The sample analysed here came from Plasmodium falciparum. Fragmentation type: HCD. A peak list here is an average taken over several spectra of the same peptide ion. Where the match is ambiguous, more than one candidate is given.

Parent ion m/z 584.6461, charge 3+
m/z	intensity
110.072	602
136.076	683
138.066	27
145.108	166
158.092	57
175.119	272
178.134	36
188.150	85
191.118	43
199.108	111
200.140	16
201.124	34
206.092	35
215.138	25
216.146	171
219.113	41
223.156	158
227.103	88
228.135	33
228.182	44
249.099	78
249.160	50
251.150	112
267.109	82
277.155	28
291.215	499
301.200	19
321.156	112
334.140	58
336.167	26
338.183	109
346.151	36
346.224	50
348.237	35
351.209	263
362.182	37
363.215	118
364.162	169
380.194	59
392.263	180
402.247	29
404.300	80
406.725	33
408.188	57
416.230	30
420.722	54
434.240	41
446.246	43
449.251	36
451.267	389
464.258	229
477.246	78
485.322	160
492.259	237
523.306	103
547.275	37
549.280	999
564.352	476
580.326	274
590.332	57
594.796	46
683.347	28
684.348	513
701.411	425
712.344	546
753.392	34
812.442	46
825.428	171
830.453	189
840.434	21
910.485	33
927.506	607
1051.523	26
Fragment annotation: immonium H at 110.072, immonium Y at 136.076, tag ion at 145.108, y1-NH3 at 158.092, y1 at 175.119, a1 at 188.150, int. PE-CO at 199.108, b1 at 216.146, int. HI-CO at 223.156, int. PE at 227.103, int. EH-H2O at 249.099, int. YL-CO at 249.160, int. HI at 251.150, int. EH at 267.109, int. YL at 277.155, y2-NH3 at 321.156, int. FEG at 334.140, y2 at 338.183, int. PEH-H2O at 346.151, y5++ at 351.209, int. EHI-H2O at 362.182, b2 at 363.215, int. PEH at 364.162, int. EHI at 380.194, y6-H2O++ at 406.725, y3-NH3 at 434.240, y3 at 451.267, y7++ at 464.258, int. LPEH at 477.246, b3 at 492.259, b4 at 549.280, y4 at 564.352, int. PEHIL at 590.332, b9++ at 594.796, a5 at 684.348, y5 at 701.411, b5 at 712.344, int. PEHILY at 753.392, y6-H2O at 812.442, b6 at 825.428, y6 at 830.453, y7-NH3 at 910.485, y7 at 927.506, b8 at 1051.523
Best candidate: [iTRAQ4plex]-AFEGYLPEHILYR (confidence 99%)
Mods: an iTRAQ 4-plex tag on the N-terminus
Molecular formula: C81[13C]3H122N19[15N]O21
Theoretical neutral mass: 1750.9164 Da
Share of listed intensity explained: 81%
Bond coverage: 12 of 12
Order taken from the database: none